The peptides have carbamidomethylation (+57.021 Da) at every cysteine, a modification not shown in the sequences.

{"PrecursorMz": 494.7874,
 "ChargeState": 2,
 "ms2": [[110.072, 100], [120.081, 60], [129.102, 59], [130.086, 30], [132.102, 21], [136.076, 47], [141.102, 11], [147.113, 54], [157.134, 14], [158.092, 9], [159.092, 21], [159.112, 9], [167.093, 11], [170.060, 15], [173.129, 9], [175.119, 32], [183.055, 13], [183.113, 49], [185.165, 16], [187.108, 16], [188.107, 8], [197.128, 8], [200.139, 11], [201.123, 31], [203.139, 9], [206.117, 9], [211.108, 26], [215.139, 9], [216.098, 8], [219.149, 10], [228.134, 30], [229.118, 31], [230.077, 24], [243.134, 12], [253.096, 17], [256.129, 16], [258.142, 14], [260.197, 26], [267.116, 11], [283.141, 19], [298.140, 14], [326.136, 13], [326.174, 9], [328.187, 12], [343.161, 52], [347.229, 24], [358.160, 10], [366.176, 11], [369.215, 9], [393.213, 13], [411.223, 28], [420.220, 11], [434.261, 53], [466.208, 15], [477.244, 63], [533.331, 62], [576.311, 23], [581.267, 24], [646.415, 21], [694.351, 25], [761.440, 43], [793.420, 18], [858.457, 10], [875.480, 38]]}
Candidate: LNDIVSSLK (prob. 99%)
Calculated monoisotopic mass: 987.5601 Da
Matched intensity: 37%
Backbone bonds with an ion: 8 of 8
Order not shown by the fragments: none
Peak labels: y5 533.331; y1-18 129.102; y1 147.113; y4 434.261; b3 343.161; y7 761.440; y8 875.480; y1-17 130.086; b2 228.134; b2-17 211.108; y2 260.197; y3 347.229; y6 646.415; b3-17 326.136; internal-DIV 328.187; a2 200.139; y8-17 858.457

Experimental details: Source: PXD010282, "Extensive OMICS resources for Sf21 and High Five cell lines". The study covers Spodoptera frugiperda and Trichoplusia ni. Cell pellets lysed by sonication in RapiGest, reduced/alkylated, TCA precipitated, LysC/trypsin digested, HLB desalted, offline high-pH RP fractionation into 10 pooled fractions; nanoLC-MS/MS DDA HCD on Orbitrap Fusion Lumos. The sample: strain: Sf21; material: cells; extract: tryptic peptides, high pH reversed-phase prefractionated; method: MaxQuant Andromeda peak list, HCD FTMS. Proteins were cut into peptides with trypsin. The software merged each recognised isotope cluster into one peak at charge 1.